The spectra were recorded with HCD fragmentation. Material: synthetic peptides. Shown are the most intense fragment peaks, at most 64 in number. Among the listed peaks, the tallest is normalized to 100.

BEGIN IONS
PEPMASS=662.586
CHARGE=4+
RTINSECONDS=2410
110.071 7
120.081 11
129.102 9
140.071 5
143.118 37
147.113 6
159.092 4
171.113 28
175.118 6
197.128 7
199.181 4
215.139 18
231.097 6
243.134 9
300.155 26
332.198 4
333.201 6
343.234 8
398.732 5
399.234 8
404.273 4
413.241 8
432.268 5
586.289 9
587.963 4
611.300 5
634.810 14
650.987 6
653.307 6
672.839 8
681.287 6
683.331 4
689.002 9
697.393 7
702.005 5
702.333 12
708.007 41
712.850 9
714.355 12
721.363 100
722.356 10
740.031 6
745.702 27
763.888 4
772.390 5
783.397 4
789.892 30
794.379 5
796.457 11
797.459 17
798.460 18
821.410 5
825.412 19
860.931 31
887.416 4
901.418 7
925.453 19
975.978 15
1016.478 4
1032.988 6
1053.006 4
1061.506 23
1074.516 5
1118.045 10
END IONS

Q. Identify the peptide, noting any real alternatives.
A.
1) AVEILGNTEAAHPPSPIRC(cam)C(cam)WLR | 99%

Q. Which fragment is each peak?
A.
  110.071 imm H
  143.118 a2
  159.092 imm W
  171.113 b2
  175.118 y1
  215.139 int(EI-CO)
  231.097 int(TE)
  243.134 int(EI)
  300.155 b3
  413.241 b4
  650.987 y16+++
  672.839 y10++
  689.002 y17+++
  697.393 b7
  708.007 y18+++
  712.850 y11-NH3++
  721.363 y11++
  745.702 y19+++
  783.397 y20+++
  789.892 y12++
  825.412 y13++
  860.931 y14++
  925.453 y15++
  975.978 y16++
  1032.988 y17++
  1061.506 y18++
  1118.045 y19++

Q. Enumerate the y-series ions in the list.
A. y1, y10, y11, y12, y13, y14, y15, y16, y17, y18, y19 and y20.

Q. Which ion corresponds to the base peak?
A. The ion y11++ accounts for m/z 721.363: the last 11 residues (PPSPIRCCWLR), charge 2+.

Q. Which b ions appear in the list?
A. b2, b3, b4 and b7.

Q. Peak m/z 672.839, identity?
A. The ion y10++ gives the peak at m/z 672.839; it corresponds to the last 10 residues (PSPIRCCWLR), charge 2+.